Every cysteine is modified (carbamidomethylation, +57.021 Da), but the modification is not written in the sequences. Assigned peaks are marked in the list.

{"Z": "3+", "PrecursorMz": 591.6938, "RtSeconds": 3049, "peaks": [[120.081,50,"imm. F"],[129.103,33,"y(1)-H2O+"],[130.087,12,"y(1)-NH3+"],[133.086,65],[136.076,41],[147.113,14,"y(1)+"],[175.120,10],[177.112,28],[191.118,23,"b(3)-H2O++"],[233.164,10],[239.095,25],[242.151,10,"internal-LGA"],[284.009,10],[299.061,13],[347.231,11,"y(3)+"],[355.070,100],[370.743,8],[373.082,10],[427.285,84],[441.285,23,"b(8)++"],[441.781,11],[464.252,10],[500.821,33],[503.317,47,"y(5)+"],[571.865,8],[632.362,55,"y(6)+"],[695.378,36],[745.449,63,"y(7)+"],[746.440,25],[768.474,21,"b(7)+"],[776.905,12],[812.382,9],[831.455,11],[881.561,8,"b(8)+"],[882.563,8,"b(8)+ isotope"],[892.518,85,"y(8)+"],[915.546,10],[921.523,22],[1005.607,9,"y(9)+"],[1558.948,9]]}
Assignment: ERLKLGAIFLEGVTVK, 0.90
Modifications: none; Molecular formula: C82H141N21O22; Calculated mass: 1772.0560 Da; Bonds covered: 7 of 15; Taxon: Homo sapiens; Precursor neutral mass: 1772.060 Da; Order not shown by the fragments: E1-A7, G12-V13, T14-V15

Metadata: The sample was taken from Homo sapiens. Protein digestion was performed with trypsin. Fragmentation mode: HCD.